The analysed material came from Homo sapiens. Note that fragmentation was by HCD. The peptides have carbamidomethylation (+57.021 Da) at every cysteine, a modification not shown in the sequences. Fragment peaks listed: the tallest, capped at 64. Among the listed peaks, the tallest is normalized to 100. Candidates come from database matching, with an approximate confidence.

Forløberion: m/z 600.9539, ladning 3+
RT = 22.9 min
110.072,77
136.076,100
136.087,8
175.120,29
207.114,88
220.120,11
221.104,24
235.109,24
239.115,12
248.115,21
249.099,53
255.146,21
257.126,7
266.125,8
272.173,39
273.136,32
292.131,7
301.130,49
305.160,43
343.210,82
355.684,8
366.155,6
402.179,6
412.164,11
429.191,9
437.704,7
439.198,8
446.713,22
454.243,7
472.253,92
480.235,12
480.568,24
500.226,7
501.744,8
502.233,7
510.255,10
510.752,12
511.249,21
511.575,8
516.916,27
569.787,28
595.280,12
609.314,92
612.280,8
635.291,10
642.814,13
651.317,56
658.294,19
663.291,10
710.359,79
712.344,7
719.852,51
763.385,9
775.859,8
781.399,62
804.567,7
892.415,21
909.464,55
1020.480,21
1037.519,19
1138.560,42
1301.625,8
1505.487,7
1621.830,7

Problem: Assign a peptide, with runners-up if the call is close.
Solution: AYQHYTQQATHEAPR
How sure: 99%

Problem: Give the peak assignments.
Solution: 110.07 [H immonium], 136.08 [Y immonium], 175.12 [y1], 207.11 [a2], 221.10 [internal TH-H2O], 235.11 [b2], 239.12 [internal TH], 255.15 [y2-NH3], 257.13 [internal QQ], 266.13 [internal QH], 272.17 [y2], 273.14 [internal HY-CO], 292.13 [internal YQ], 301.13 [internal HY], 305.16 [y5²⁺], 343.21 [y3], 355.68 [y6²⁺], 402.18 [internal HYT], 429.19 [internal YQH], 439.20 [internal ATHE], 454.24 [y4-H2O], 472.25 [y4], 480.24 [y12³⁺], 500.23 [b4], 510.26 [y9-H2O²⁺], 510.75 [y9-NH3²⁺], 569.79 [y10²⁺], 595.28 [parent-NH3³⁺], 609.31 [y5], 651.32 [y11²⁺], 663.29 [b5], 710.36 [y6], 719.85 [y12²⁺], 763.39 [y7-H2O], 781.40 [y7], 909.46 [y8], 1020.48 [y9-NH3], 1037.52 [y9], 1138.56 [y10], 1301.63 [y11]